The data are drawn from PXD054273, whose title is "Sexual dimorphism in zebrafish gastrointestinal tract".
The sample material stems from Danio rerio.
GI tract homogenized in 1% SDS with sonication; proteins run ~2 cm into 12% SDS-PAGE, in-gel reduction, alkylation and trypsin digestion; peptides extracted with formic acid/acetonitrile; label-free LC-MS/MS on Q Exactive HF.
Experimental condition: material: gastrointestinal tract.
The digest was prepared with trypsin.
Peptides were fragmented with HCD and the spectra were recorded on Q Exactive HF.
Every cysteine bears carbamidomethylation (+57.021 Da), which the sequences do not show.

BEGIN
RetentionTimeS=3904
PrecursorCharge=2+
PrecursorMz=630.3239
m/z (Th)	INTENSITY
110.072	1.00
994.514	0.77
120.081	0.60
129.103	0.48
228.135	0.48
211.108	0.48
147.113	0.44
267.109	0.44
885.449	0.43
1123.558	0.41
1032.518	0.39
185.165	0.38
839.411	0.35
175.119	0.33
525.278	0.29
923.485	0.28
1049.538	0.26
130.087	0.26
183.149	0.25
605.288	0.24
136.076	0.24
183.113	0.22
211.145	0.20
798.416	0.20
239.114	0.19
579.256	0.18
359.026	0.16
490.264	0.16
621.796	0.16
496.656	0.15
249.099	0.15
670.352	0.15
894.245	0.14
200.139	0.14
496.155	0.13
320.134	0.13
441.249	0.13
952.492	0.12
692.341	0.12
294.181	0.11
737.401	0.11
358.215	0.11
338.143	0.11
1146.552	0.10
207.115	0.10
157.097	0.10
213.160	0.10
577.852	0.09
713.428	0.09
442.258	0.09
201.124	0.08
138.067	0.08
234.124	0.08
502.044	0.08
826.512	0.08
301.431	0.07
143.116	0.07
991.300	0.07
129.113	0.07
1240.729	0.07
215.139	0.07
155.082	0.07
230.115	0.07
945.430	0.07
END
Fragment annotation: 147.11 -> y1+ +K | 294.18 -> y2+ +F | 441.25 -> y3+ +F | 670.35 -> y5+ +TQ | 798.42 -> y6+ +Q | 885.45 -> y7+ +S | 1032.52 -> y8+ +F | 1146.55 -> y9+ +N | 228.14 -> b2+ +LN | 129.10 -> y1-H2O+ | 130.09 -> y1-NH3+ | 211.11 -> b2-NH3+ | 200.14 -> a2+ | 120.08 -> Imm-F
Peptide call: LNFSQTQFFK
Confidence: 99%
PTMs: none | Share of listed intensity explained: 32% | Cleavages seen: 8 of 9 | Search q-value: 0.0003 | Precursor neutral mass: 1258.633 Da | Order not fixed by the main ion series: T6-Q7